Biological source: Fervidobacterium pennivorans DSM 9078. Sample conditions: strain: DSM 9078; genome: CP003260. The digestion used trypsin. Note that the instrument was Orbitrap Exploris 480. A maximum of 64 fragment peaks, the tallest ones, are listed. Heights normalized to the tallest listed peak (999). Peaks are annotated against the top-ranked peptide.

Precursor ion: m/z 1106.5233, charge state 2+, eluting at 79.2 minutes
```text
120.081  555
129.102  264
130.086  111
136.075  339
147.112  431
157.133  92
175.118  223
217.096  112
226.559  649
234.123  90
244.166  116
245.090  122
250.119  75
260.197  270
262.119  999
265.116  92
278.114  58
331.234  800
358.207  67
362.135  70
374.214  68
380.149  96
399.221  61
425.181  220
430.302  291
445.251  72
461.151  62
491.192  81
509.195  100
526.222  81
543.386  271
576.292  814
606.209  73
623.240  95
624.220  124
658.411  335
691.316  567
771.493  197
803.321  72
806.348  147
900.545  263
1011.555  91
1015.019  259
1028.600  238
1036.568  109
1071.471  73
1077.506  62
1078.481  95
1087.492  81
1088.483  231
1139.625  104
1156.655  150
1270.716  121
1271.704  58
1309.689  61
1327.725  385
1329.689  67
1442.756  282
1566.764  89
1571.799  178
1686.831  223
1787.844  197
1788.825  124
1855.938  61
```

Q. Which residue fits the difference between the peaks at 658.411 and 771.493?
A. For a gap of 113.082, the match is leucine or isoleucine (L/I), with residue mass 113.084.

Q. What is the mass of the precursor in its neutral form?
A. Mass (neutral) 2211.032 Da, computed as (m/z − 1.00728) × 2.

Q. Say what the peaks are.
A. imm. F 120.081 | y1-H2O 129.102 | y1-NH3 130.086 | imm. Y 136.075 | y1 147.112 | a2 234.123 | b2-NH3 245.090 | int NY-CO 250.119 | y2 260.197 | b2 262.119 | int YT 265.116 | int NY 278.114 | y3 331.234 | int DLVA 399.221 | b3 425.181 | y4 430.302 | int TDED 461.151 | b4-NH3 509.195 | b4 526.222 | y5 543.386 | b5-H2O 623.240 | b5-NH3 624.220 | y6 658.411 | y7 771.493 | y8 900.545 | y9 1028.600 | y10-NH3 1139.625 | y10 1156.655 | y11 1270.716 | y12 1327.725 | y13 1442.756 | y14 1571.799 | y15 1686.831 | y16 1787.844

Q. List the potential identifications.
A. FNYTDEDGNQQEIDLVALK
Chance of being right: 99%

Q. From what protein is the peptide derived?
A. S-layer protein (Ferpe_1923, H9UEM9), residues 127 to 145.

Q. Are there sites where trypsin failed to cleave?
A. Count: 0.